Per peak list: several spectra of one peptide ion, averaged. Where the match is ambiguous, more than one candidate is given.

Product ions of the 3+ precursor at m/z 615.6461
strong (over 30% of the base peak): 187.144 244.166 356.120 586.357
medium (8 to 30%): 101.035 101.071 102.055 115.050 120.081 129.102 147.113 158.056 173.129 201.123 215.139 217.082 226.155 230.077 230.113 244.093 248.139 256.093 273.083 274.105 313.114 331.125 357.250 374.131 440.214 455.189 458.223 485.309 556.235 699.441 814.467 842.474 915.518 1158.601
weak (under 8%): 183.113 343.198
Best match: [Carbamyl]-GGDTVTLNETDLTQIPK
Probability correct: 0.99
PTMs: carbamylation on the N-terminus; Molecular formula: C77H129N21O31; Source protein: Acid stress chaperone HdeB (hdeB, P0AET2)
Peak annotations: 101.035: b_1 | 101.071: imm Q | 102.055: imm E | 129.102: y_1-H2O | 147.113: y_1 | 158.056: b_2 | 173.129: int TV-CO | 183.113: int TV-H2O | 187.144: int TL-CO | 201.123: int TV | 215.139: int TL | 217.082: int DT | 226.155: y_2-H2O | 230.113: int TQ | 244.093: int NE | 244.166: y_2 | 256.093: int GDT-H2O | 273.083: b_3 | 274.105: int GDT | 343.198: int LTQ | 356.120: b_4-H2O | 357.250: y_3 | 374.131: b_4 | 455.189: b_5-H2O | 458.223: int TLNE | 485.309: y_4 | 556.235: b_6-H2O | 586.357: y_5 | 699.441: y_6 | 814.467: y_7 | 915.518: y_8 | 1158.601: y_10

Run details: Origin (species): Escherichia coli. Fragmentation by HCD.